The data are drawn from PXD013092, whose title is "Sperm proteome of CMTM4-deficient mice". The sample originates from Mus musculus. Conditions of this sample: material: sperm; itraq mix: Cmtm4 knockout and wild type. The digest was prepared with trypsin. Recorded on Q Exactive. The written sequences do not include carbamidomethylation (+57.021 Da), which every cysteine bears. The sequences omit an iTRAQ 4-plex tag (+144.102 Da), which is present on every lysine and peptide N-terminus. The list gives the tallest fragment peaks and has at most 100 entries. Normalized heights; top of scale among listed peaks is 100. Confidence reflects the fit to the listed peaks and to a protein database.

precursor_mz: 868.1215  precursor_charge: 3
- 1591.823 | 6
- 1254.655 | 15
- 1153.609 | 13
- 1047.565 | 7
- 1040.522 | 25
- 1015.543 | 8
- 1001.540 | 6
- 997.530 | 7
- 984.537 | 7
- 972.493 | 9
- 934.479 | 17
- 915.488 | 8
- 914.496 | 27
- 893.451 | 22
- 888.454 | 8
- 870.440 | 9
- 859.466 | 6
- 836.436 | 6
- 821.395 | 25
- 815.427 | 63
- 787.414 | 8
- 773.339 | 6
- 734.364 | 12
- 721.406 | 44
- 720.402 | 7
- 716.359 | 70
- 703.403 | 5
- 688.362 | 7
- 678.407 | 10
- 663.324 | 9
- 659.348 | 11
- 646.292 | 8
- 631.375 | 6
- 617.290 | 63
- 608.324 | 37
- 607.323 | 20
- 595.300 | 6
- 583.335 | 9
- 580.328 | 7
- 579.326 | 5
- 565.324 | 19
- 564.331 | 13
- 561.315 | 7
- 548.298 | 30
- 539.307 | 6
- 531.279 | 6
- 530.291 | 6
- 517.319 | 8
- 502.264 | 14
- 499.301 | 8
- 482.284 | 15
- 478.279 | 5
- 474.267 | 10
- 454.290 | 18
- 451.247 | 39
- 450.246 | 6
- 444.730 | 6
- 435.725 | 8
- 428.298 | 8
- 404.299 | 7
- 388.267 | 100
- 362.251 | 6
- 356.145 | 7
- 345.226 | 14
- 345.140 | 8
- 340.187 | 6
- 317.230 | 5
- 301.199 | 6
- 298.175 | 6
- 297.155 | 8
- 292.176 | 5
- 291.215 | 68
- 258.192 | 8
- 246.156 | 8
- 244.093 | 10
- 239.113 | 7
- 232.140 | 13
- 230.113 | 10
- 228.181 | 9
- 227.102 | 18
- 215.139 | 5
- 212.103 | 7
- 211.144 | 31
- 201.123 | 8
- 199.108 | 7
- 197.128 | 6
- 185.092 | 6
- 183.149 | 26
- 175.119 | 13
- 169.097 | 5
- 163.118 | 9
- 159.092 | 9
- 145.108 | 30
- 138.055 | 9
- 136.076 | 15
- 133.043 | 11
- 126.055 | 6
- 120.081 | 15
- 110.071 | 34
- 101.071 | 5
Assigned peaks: 291.22 = y1+; 388.27 = y2+; 548.30 = y3+; 663.32 = y4+; 734.36 = y5+; 821.40 = y6+; 934.48 = y7+; 1047.57 = y8+; 258.19 = b1+; 502.26 = b3+; 617.29 = b4+; 716.36 = b5+; 815.43 = b6+; 914.50 = b7+; 1015.54 = b8+; 530.29 = y3-H2O+; 984.54 = y17-H2O++; 997.53 = b8-H2O+; 474.27 = a3+; 688.36 = a5+; 298.18 = int SPL; 345.14 = int TQD; 101.07 = immonium Q; 133.04 = immonium C(cam); 145.11 = intact tag
Likeliest peptide: IEDDVVVTQDSPLILSADCPK
Conf.: confident, 99%
Elemental formula: C107[13C]6H188N26[15N]2O39S | Theoretical neutral mass: 2601.3451 Da | Explained intensity: 42% | Bond coverage: 15 of 20 | Source protein: Xaa-Pro aminopeptidase 3 (Xpnpep3, B7ZMP1) | Residues: 473-493 | Organism: Mus musculus | Observed mass: 2601.343 Da | Residues whose order the peaks leave open: E2-D3, Q9-L13